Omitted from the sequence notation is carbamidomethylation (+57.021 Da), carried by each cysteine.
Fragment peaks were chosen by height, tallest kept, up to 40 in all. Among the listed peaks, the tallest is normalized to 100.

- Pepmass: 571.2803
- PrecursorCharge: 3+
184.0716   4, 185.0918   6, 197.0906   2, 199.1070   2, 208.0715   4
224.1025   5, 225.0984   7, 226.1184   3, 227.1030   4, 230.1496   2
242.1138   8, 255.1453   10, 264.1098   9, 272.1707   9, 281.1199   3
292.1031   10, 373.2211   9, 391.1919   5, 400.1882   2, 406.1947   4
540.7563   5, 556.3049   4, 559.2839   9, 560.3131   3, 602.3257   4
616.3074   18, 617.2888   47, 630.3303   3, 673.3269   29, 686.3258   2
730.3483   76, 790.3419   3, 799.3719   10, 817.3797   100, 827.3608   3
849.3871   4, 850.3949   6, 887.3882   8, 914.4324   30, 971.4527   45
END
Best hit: GHAHVQPQPSGSQEPR
Confidence in the match: 60%
Could also be: another sequence or form (confidence 40%)
Ion assignments: 272.1707 y2, 616.3074 y5, 673.3269 y6, 255.1453 y2-17

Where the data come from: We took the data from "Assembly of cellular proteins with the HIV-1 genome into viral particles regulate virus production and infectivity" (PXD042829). Source species: Homo sapiens. Sample details: strain: SupT1; material: whole-cell lysate; dataset: whole-cell proteome. The proteins had been digested by trypsin. Acquisition instrument: Q Exactive. Charge deconvolution was applied to those fragments whose charge was readable.